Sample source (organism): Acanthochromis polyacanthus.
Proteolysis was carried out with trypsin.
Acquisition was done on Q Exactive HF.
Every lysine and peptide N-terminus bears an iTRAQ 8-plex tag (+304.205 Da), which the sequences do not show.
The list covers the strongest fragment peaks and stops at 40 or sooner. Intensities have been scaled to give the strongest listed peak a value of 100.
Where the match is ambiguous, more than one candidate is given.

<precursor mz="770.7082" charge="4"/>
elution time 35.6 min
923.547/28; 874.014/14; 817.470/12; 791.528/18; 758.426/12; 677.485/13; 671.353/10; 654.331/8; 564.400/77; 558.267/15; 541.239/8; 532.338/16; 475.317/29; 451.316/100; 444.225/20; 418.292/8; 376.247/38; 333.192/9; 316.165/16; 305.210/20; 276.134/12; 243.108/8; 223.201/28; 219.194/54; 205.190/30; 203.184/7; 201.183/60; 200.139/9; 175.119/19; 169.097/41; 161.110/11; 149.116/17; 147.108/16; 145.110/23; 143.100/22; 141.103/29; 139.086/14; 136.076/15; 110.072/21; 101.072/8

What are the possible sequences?
AVGPEITKNDLVPAFQNLLK
Confidence: high

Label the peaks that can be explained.
451.32 = y1; 564.40 = y2; 677.49 = y3; 791.53 = y4; 376.25 = b1; 475.32 = b2; 532.34 = b3; 758.43 = b5; 817.47 = b10^2+; 874.01 = b11^2+; 923.55 = b12^2+; 316.17 = int PAF; 444.23 = int PAFQ; 558.27 = int PAFQN; 671.35 = int PAFQNL; 101.07 = imm. Q; 305.21 = whole tag